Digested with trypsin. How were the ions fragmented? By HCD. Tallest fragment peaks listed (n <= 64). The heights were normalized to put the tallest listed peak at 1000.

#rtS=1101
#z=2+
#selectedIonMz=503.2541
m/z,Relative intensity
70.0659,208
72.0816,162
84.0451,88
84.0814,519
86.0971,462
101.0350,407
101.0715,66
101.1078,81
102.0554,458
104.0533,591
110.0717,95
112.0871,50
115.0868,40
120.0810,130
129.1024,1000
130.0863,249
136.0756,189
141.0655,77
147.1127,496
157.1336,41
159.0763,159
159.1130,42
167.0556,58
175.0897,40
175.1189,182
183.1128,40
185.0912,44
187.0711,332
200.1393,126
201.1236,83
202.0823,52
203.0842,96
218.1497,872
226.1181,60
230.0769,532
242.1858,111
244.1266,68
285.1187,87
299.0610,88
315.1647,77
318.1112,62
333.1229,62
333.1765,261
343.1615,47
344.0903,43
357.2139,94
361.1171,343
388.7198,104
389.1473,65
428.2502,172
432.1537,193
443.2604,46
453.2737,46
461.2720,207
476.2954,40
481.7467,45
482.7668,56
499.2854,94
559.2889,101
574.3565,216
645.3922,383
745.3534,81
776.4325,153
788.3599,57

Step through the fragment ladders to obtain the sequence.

The precursor appears at m/z 503.2541 with charge 2+; its neutral mass is 1004.494 Da.

The y series goes from the C-terminus, and its starting value is water plus a proton (19.018):
y1 147.1127: +128.0949 = K
y2 218.1497: +71.0370 = A
y3 333.1765: +115.0268 = D
y4 461.2720: +128.0955 = K
y5 574.3565: +113.0845 = L/I
y6 645.3922: +71.0357 = A
y7 776.4325: +131.0403 = M
From the final y ion to the full peptide (MH+): 229.07 = possibly D + N (order not shown)

b ladder (N-terminus first), start = proton (1.007):
b1 101.0350: +100.0277 = G with the terminal +43.01
b2 230.0769: +129.0419 = E
b3 361.1171: +131.0402 = M
b4 432.1537: +71.0366 = A
b? 788.3599: +356.2062 = a stretch that the mass alone does not identify
Subtract the last b ion from the whole peptide (MH+, less water): 199.13 = possibly A + K (order not shown)

This spectrum was matched to (carb)-GEMALKDAK, which has a computed mass of 1004.496 Da. Telling L from I takes more than these masses.

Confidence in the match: 99%
Peak assignments:
y1-18: 129.1024
y2: 218.1497
imm M: 104.0533
b2: 230.0769
imm K-17: 84.0814
y1: 147.1127
imm L/I: 86.0971
imm E: 102.0554
b1: 101.0350
y6: 645.3922
b3: 361.1171
int. DA: 187.0711
y3: 333.1765
y1-17: 130.0863
y5: 574.3565
y4: 461.2720
b4: 432.1537
int. ALKD: 428.2502
int. DA-28: 159.0763
y7: 776.4325
y2-18: 200.1393
int. LK: 242.1858
y7^2: 388.7198
int. MA: 203.0842
int. LKD: 357.2139
imm E-18: 84.0451
y2-17: 201.1236
imm K: 101.1078
y3-18: 315.1647
int. KD: 244.1266
a3: 333.1229
b7: 788.3599
a2: 202.0823
y4-18: 443.2604
int. MA-28: 175.0897